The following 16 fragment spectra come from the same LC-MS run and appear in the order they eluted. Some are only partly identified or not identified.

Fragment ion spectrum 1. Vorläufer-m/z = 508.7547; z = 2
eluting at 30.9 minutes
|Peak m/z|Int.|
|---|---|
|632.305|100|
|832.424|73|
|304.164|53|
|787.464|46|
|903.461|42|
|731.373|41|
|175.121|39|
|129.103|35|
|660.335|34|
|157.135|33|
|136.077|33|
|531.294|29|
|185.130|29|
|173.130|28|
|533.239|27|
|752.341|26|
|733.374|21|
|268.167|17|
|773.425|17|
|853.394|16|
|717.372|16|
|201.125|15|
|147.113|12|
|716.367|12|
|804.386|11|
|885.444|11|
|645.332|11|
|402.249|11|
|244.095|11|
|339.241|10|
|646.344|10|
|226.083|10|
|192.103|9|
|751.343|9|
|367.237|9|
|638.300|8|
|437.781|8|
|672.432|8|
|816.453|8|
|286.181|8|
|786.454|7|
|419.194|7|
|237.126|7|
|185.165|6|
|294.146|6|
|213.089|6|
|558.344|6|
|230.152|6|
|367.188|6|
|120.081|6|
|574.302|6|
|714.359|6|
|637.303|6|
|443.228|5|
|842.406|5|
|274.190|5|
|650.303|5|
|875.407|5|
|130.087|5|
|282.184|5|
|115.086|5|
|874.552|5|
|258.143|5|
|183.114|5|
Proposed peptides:
- ENLEQ[+0.9840]QVR [80%]
- ENLEQQ[+0.9840]VR [5%]
Positional isomers that this scan does not fully resolve.
Peak annotations (best match): y1+ (175.121); b2-H2O+ (226.083); b2+ (244.095); y2+ (274.190); y3+ (402.249); y4+ (531.294); y5+ (660.335); y6+ (773.425)

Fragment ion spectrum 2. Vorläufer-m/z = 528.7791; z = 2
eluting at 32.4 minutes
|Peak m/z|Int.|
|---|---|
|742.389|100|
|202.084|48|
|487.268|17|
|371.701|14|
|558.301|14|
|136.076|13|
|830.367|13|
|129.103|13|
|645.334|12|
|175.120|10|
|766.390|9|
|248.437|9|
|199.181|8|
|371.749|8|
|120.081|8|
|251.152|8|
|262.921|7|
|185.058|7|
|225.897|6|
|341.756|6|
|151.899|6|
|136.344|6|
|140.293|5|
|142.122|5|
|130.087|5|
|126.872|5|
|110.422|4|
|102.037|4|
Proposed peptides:
- SNIPSAPSAGR [99%]
Calculated mass: 1055.5360 Da
Mass error: +7.3 ppm
Backbone bonds with an ion: 6 of 10
Cleavage: one end was not made by the enzyme
Peak annotations: y1+ (175.120); b2-NH3+ (185.058); b2+ (202.084); y8++ (371.701); y5+ (487.268); y6+ (558.301); y7+ (645.334); y8+ (742.389)

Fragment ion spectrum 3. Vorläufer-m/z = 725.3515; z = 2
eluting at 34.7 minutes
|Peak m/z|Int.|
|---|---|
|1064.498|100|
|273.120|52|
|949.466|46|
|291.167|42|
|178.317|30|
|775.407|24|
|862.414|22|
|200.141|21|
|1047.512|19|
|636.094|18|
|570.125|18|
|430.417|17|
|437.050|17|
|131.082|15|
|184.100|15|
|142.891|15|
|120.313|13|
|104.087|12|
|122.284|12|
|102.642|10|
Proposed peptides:
- SANIDSSGAQDISGK [90%]
Calculated mass: 1448.6743 Da
Mass error: +9.7 ppm
Backbone bonds with an ion: 6 of 14
Cleavage: one end was not made by the enzyme
Peak annotations: a2+ (131.082); b3+ (273.120); y3+ (291.167); y8+ (775.407); y9+ (862.414); y10+ (949.466); y11+ (1064.498)

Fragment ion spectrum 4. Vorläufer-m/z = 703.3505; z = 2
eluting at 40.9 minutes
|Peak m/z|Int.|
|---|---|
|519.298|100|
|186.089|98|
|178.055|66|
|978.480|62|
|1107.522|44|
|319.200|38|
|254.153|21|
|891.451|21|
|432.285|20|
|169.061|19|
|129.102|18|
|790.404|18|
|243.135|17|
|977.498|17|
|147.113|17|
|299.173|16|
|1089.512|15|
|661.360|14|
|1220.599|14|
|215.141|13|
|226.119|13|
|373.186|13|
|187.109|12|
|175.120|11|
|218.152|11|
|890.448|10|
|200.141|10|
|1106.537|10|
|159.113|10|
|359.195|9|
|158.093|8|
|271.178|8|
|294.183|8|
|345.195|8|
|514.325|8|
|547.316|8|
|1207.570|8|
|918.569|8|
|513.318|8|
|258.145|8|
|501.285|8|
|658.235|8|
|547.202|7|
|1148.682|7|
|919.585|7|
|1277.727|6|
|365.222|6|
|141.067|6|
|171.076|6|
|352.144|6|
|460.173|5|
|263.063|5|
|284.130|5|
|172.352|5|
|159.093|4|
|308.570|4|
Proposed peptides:
- ANIESTENN[+0.9840]ITAK [90%]
- ANIESTEN[+0.9840]NITAK [10%]
Positional isomers that this scan does not fully resolve.
Calculated mass: 1404.6733 Da
Mass error: +9.4 ppm
Backbone bonds with an ion: 11 of 12
Peak annotations (best match): y1-H2O+ (129.102); y1+ (147.113); a2+ (158.093); b2-NH3+ (169.061); b2+ (186.089); y2-H2O+ (200.141); internal-IT (215.141); y2+ (218.152); internal-IE (243.135); a3+ (271.178); b3+ (299.173); y3+ (319.200); y4+ (432.285); internal-TENN[+0.9840] (460.173); y5+ (547.316); y6+ (661.360); y7+ (790.404); y8+ (891.451); y9+ (978.480); y10-H2O+ (1089.512); y10+ (1107.522); y11+ (1220.599)

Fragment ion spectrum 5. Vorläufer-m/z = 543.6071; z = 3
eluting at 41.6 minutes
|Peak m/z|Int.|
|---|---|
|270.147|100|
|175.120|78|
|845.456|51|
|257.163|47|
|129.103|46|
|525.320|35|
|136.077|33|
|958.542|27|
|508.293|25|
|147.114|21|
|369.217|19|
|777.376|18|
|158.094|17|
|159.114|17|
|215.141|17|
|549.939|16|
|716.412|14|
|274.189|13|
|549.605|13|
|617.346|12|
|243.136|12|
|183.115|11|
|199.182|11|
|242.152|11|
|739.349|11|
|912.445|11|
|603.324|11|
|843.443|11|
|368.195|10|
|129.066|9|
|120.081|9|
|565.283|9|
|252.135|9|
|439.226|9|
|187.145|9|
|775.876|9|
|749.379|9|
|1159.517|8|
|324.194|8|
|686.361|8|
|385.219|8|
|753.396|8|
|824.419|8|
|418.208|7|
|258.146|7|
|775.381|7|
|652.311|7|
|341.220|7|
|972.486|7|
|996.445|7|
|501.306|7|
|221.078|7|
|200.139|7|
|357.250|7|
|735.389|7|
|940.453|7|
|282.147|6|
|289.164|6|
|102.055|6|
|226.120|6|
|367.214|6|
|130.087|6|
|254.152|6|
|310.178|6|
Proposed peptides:
- IIDKYQ[+0.9840]QSSFEGGR [50%]
- IIDKYQQ[+0.9840]SSFEGGR [50%]
Positional isomers that this scan does not fully resolve.
Peak annotations (best match): imm. E (102.055); imm. F (120.081); imm. Y (136.077); y1-NH3+ (158.094); y1+ (175.120); a2+ (199.182); y3+ (289.164); b3-H2O+ (324.194); y4+ (418.208); y5+ (565.283); y6+ (652.311); y7+ (739.349); y9+ (996.445); y10+ (1159.517)

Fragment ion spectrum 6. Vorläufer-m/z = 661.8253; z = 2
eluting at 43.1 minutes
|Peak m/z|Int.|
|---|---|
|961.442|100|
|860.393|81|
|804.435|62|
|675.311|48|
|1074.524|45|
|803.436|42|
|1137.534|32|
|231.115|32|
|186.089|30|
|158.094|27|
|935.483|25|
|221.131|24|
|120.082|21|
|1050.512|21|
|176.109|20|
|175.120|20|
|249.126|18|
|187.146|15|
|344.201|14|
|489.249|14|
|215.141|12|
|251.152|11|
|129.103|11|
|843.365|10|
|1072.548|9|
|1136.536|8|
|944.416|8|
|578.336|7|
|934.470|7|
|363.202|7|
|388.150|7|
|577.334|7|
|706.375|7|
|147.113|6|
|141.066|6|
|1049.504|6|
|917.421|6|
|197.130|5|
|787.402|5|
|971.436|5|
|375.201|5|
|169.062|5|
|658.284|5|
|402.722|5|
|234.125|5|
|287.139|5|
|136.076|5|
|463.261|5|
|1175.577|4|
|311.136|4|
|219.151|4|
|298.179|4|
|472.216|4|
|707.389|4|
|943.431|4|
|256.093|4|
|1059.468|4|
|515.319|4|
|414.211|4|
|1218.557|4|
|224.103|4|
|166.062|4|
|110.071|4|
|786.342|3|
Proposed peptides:
- FTLTGQGENAQ[+0.9840]R [98%]
Calculated mass: 1321.6262 Da
Mass error: +7.4 ppm
Backbone bonds with an ion: 8 of 11
Peak annotations: imm. F (120.082); y1-NH3+ (158.094); y1+ (175.120); internal-GQ (186.089); internal-TL-CO (187.146); internal-TL-H2O (197.130); internal-TL (215.141); a2+ (221.131); b2-H2O+ (231.115); b2+ (249.126); y2-NH3+ (287.139); b3-H2O+ (344.201); y3+ (375.201); b4+ (463.261); y4-NH3+ (472.216); y4+ (489.249); y6-NH3+ (658.284); y6+ (675.311); y7-NH3+ (786.342); y8-NH3+ (843.365); y8+ (860.393); y9-H2O+ (943.431); y9-NH3+ (944.416); y9+ (961.442); y10+ (1074.524); y11+ (1175.577)

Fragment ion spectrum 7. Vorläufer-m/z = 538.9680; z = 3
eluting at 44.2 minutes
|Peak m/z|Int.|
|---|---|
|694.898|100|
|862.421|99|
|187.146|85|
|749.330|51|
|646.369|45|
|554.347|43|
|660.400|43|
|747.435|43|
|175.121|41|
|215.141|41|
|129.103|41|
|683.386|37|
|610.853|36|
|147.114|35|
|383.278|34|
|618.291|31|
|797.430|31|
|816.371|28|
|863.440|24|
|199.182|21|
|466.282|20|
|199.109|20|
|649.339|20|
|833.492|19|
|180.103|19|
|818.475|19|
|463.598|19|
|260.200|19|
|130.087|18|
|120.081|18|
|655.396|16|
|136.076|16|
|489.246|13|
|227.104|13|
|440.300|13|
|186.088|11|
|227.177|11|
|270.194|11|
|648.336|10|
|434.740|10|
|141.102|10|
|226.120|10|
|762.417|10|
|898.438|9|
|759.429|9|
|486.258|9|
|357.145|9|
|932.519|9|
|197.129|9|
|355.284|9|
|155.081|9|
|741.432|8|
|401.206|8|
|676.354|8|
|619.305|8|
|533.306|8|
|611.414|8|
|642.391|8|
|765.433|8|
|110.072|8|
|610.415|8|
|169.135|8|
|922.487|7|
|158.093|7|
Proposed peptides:
- [+27.9949]-KIIGNENASGTEILK [65%]
Peak annotations: a1+ (129.103); y1-NH3+ (130.087); y1+ (147.114); y3++ (187.146); y2+ (260.200); internal-GTEI (401.206); b8++ (434.740); b4+ (440.300); b5+ (554.347); y6-H2O+ (642.391); y6+ (660.400); b6+ (683.386); y7+ (747.435); b7+ (797.430); y8+ (818.475); y9+ (932.519)

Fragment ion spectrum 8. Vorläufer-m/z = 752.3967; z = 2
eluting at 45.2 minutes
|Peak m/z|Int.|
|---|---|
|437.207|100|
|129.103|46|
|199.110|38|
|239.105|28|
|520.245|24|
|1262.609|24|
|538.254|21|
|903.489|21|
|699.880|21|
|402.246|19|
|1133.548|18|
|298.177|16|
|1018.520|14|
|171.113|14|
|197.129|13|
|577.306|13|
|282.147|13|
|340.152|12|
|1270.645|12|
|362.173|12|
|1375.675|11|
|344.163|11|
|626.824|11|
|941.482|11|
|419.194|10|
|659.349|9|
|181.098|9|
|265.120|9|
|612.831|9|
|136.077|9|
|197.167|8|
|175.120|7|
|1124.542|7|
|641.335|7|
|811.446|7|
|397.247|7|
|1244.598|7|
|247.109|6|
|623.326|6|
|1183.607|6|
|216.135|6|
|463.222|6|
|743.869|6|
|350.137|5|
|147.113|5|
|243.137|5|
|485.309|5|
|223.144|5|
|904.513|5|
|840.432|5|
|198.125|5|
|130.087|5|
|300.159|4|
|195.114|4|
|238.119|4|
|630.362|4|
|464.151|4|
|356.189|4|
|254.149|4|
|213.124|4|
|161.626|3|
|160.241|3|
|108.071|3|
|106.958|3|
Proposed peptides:
- KIEN[+0.9840]DATTLDLNR [99%]
Calculated mass: 1502.7577 Da
Mass error: +14.1 ppm
Backbone bonds with an ion: 7 of 12
Peak annotations: y1+ (175.120); y3+ (402.246); y5+ (630.362); parent-NH3++ (743.869); y8+ (903.489); y9+ (1018.520); y10+ (1133.548); y12+ (1375.675)

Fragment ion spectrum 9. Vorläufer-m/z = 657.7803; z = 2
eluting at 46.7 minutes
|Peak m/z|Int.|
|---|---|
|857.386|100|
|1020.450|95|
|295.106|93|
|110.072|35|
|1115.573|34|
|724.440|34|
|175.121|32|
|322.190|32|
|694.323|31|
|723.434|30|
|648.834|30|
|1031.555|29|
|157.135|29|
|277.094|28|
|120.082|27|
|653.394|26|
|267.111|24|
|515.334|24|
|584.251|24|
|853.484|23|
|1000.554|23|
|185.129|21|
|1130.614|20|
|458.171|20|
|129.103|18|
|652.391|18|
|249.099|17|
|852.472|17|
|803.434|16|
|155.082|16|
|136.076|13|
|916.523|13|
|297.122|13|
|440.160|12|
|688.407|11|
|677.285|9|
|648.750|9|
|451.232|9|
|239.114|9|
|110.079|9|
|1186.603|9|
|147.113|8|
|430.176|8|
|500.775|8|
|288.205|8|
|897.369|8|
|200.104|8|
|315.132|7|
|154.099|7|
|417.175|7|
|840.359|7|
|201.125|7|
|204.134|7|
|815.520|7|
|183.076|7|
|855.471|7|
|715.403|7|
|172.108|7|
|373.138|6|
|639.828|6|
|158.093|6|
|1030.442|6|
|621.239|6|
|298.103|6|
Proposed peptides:
- [+27.9949]-EHYYNEEFR [85%]
Calculated mass: 1313.5313 Da
Mass error: +11.2 ppm
Backbone bonds with an ion: 6 of 8
Peak annotations: imm. H (110.072); imm. F (120.082); imm. Y (136.076); y1-NH3+ (158.093); y1+ (175.121); a2+ (267.111); b2-H2O+ (277.094); b2+ (295.106); y2+ (322.190); internal-NEE (373.138); a3+ (430.176); b3-H2O+ (440.160); y3+ (451.232); b3+ (458.171); b4+ (621.239); y5+ (694.323); y6-NH3+ (840.359); y6+ (857.386); y7+ (1020.450)

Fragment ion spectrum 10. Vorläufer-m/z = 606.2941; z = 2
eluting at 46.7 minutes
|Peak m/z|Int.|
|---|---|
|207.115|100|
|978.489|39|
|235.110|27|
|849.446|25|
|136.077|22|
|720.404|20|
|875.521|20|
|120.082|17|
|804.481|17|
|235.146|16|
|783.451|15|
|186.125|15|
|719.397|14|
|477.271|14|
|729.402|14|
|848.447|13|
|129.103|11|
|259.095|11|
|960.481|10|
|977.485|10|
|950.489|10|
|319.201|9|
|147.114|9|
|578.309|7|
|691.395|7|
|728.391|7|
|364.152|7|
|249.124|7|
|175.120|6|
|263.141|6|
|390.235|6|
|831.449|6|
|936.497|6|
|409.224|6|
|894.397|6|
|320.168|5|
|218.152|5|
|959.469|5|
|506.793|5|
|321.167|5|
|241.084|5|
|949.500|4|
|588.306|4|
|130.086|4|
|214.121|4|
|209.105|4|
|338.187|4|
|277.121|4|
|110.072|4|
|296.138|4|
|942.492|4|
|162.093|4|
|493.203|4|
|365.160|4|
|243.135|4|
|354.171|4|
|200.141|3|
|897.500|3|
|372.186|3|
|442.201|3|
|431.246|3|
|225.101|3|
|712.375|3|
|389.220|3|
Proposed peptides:
- SFEEIQ[+0.9840]SATAK [85%]
Calculated mass: 1210.5717 Da
Mass error: +1.6 ppm
Backbone bonds with an ion: 8 of 10
Peak annotations: imm. F (120.082); y1-H2O+ (129.103); y1-NH3+ (130.086); y1+ (147.114); y2-H2O+ (200.141); a2+ (207.115); y2+ (218.152); b2+ (235.110); y3+ (319.201); b3+ (364.152); y4+ (390.235); y5+ (477.271); b4+ (493.203); y6-H2O+ (588.306); y7+ (719.397); y8+ (848.447); y9-H2O+ (959.469); y9+ (977.485)

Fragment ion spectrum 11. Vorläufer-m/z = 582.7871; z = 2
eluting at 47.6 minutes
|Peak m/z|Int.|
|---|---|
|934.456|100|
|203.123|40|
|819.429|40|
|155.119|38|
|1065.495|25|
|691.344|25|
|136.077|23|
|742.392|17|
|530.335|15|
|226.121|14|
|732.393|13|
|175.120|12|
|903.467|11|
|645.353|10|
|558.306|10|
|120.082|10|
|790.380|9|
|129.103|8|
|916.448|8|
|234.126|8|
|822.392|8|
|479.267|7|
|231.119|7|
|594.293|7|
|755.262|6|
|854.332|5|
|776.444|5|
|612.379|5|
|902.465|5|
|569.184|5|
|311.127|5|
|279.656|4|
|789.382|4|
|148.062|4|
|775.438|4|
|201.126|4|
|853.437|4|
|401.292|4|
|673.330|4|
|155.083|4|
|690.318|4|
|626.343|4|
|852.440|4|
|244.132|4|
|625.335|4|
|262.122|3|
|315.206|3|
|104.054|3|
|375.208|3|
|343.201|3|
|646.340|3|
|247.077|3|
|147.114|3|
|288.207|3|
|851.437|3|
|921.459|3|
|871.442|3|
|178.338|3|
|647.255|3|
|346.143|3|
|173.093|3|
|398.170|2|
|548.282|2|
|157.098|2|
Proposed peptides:
- VMDSSDQ[+0.9840]LIR [99%]
Calculated mass: 1163.5492 Da
Mass error: +8.9 ppm
Backbone bonds with an ion: 9 of 9
Peak annotations: imm. M (104.054); y1+ (175.120); a2+ (203.123); b2+ (231.119); internal-MD (247.077); y2+ (288.207); b3+ (346.143); y3+ (401.292); y4+ (530.335); y5+ (645.353); y6+ (732.393); y7+ (819.429); y8-H2O+ (916.448); y8+ (934.456); y9+ (1065.495)

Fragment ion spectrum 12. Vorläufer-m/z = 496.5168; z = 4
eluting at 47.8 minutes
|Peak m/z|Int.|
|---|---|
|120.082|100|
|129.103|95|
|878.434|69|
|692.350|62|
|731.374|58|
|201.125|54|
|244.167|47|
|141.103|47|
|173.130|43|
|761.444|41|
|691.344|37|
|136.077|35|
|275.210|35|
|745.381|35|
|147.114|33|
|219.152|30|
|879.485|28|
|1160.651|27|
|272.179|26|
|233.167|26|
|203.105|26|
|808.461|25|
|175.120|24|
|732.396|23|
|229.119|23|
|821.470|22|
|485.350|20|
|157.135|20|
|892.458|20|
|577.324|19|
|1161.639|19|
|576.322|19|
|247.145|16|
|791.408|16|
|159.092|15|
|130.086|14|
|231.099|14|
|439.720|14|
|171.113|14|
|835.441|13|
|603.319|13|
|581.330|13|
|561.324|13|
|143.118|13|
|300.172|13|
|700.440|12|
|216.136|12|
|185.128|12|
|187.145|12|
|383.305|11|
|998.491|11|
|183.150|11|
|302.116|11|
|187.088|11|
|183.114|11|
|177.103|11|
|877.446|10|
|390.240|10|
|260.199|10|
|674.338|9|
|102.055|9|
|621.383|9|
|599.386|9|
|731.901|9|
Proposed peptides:
- VESGFSSKPSEFTNPLKK selected as M+1 [90%]
Calculated mass: 1981.0157 Da
Backbone bonds with an ion: 8 of 17
Peak annotations: imm. E (102.055); imm. F (120.082); y1-H2O+ (129.103); y1-NH3+ (130.086); y1+ (147.114); a2+ (201.125); b2+ (229.119); y2+ (275.210); y4+ (485.350); y5+ (599.386); y6+ (700.440); y13++ (731.901); y13++ iso1 (732.396); y16++ (877.446); y10+ (1160.651)

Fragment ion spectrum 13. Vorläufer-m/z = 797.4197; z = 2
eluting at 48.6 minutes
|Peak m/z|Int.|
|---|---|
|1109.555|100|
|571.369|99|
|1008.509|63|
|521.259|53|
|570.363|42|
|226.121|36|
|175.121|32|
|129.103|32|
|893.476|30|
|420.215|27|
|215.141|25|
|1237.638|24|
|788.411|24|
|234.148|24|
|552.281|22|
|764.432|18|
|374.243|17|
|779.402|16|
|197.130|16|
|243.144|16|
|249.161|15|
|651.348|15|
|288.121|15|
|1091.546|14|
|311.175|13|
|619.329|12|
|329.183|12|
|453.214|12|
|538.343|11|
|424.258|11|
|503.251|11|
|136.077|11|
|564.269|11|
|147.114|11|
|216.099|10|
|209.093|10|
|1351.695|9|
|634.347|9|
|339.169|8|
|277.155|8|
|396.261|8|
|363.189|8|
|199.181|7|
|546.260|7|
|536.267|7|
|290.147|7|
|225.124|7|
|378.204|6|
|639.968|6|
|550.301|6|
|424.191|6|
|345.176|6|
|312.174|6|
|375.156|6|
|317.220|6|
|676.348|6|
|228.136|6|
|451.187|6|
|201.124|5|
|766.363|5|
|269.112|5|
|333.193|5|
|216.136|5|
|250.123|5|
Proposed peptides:
- Q[+0.9840]LNKTDELVVYDR [60%]
- QLNKTDELVVYDR selected as M+1 [30%]
The 1 Da shift has two readings: isotope or deamidation.
Peak annotations (best match): imm. Y (136.077); y1+ (175.121); a2+ (215.141); b2-H2O+ (225.124); internal-LN (228.136); internal-NK (243.144); y2+ (290.147); a3+ (329.183); b3-H2O+ (339.169); internal-KTD (345.176); y3+ (453.214); y4+ (552.281); y10++ (619.329); y5+ (651.348); y11++ (676.348); y6+ (764.432); parent-H2O++ (788.411); y7+ (893.476); y8+ (1008.509); y9-H2O+ (1091.546); y9+ (1109.555); y10+ (1237.638); y11+ (1351.695)

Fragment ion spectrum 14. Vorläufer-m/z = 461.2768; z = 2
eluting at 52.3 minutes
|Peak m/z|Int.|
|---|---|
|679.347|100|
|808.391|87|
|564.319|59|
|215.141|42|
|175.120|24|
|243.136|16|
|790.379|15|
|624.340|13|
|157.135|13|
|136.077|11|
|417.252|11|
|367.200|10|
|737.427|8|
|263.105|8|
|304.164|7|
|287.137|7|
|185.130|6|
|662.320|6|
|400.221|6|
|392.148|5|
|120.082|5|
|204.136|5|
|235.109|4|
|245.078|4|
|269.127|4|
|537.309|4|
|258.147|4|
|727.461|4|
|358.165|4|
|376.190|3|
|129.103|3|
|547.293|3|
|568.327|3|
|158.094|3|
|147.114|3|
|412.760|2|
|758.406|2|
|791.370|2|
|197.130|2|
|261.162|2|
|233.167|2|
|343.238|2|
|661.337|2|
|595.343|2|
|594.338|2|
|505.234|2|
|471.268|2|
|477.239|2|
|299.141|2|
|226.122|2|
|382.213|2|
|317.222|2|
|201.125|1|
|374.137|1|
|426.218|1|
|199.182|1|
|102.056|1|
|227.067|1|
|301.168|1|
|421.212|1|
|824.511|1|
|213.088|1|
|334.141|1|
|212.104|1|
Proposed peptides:
- ALISGIYGK [85%]
Calculated mass: 920.5331 Da
Mass error: +6.4 ppm
Backbone bonds with an ion: 6 of 8
Cleavage: one end was not made by the enzyme
Peak annotations: y1-H2O+ (129.103); imm. Y (136.077); y1+ (147.114); a2+ (157.135); b2+ (185.130); y2+ (204.136); y6-NH3++ (304.164); y3+ (367.200); y5+ (537.309); y6+ (624.340); y7+ (737.427)

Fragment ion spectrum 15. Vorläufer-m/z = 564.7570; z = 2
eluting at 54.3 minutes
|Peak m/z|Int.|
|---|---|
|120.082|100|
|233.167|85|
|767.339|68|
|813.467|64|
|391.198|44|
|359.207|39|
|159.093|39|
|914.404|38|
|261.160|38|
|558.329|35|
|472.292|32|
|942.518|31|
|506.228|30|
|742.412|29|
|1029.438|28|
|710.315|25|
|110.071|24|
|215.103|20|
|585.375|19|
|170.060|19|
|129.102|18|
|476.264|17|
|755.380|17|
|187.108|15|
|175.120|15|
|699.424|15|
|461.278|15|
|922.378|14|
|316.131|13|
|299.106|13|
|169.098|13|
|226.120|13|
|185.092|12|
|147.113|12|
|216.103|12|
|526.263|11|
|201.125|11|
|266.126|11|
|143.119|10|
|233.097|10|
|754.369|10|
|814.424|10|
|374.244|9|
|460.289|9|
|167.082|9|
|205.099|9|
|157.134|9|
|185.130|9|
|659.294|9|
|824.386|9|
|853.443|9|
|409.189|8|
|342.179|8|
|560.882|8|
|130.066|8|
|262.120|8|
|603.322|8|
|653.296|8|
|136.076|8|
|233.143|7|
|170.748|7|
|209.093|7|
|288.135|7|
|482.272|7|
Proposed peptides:
- VDFGGFN[+0.9840]SER [99%]
Calculated mass: 1127.4884 Da
Mass error: +9.8 ppm
Backbone bonds with an ion: 8 of 9
Peak annotations: imm. F (120.082); y1+ (175.120); a2+ (187.108); b2+ (215.103); internal-FGG (262.120); y3+ (391.198); internal-FGGF (409.189); y4+ (506.228); y5+ (653.296); y6+ (710.315); y7+ (767.339); y8+ (914.404); y9+ (1029.438)

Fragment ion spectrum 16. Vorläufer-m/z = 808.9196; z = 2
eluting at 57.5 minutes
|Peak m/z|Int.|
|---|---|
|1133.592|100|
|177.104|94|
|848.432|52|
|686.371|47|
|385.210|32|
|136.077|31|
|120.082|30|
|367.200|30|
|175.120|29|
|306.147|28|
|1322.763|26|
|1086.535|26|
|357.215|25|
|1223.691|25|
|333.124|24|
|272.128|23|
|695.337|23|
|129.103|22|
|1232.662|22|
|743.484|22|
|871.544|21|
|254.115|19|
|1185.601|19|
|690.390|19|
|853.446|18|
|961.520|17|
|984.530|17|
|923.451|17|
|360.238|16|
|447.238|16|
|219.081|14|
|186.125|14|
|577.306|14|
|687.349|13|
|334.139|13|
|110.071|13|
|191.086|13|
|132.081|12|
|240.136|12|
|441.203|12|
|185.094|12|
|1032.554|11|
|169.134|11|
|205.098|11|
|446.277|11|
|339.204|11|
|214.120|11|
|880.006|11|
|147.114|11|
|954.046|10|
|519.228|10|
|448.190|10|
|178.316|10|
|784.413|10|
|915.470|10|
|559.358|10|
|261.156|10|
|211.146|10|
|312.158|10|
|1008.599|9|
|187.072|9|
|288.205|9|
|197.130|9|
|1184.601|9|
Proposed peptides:
- GFGQEIANLPAAWNK selected as M+1 [85%]
Calculated mass: 1614.8154 Da
Backbone bonds with an ion: 7 of 14
Peak annotations: imm. F (120.082); y1-H2O+ (129.103); y1+ (147.114); a2+ (177.104); b2+ (205.098); y2+ (261.156); y3+ (447.238); b5+ (519.228); y6+ (686.371); y9+ (984.530)

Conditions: The proteins had been digested by trypsin. Spectra were recorded on Orbitrap Fusion Lumos using HCD fragmentation.